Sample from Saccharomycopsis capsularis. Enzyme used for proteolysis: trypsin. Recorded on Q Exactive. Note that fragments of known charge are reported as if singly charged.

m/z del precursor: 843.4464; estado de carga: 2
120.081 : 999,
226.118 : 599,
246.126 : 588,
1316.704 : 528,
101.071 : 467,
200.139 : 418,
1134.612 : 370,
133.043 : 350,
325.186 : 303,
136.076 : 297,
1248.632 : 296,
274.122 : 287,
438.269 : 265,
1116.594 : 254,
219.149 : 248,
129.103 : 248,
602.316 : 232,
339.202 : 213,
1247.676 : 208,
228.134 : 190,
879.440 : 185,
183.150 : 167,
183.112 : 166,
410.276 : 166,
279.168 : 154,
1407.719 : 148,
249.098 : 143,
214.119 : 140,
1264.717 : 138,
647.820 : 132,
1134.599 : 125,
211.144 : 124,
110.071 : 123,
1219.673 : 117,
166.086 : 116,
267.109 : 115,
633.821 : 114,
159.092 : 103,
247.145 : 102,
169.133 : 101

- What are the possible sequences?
  LPQVPRPNMTIC(cam)IF (confidence 0.99)

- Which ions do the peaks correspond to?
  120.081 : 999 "F immonium",
226.118 : 599 "unassigned",
246.126 : 588 "unassigned",
1316.704 : 528 "unassigned",
101.071 : 467 "Q immonium",
200.139 : 418 "unassigned",
1134.612 : 370 "b10",
133.043 : 350 "C(cam) immonium",
325.186 : 303 "int(PQV)",
136.076 : 297 "unassigned",
1248.632 : 296 "y10",
274.122 : 287 "unassigned",
438.269 : 265 "b4",
1116.594 : 254 "b10-H2O",
219.149 : 248 "unassigned",
129.103 : 248 "unassigned",
602.316 : 232 "unassigned",
339.202 : 213 "b3",
1247.676 : 208 "b11",
228.134 : 190 "unassigned",
879.440 : 185 "unassigned",
183.150 : 167 "a2",
183.112 : 166 "unassigned",
410.276 : 166 "a4",
279.168 : 154 "y2",
1407.719 : 148 "b12",
249.098 : 143 "unassigned",
214.119 : 140 "unassigned",
1264.717 : 138 "unassigned",
647.820 : 132 "unassigned",
1134.599 : 125 "unassigned",
211.144 : 124 "b2",
110.071 : 123 "unassigned",
1219.673 : 117 "unassigned",
166.086 : 116 "y1",
267.109 : 115 "unassigned",
633.821 : 114 "unassigned",
159.092 : 103 "unassigned",
247.145 : 102 "unassigned",
169.133 : 101 "unassigned"

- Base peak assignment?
  m/z 120.081 is due to F immonium, that is, the immonium ion of phenylalanine.

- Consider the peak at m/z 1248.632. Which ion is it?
  m/z 1248.632, ion y10, the last 10 residues (PRPNMTICIF), charge 1+.

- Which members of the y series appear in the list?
  y1, y2 and y10.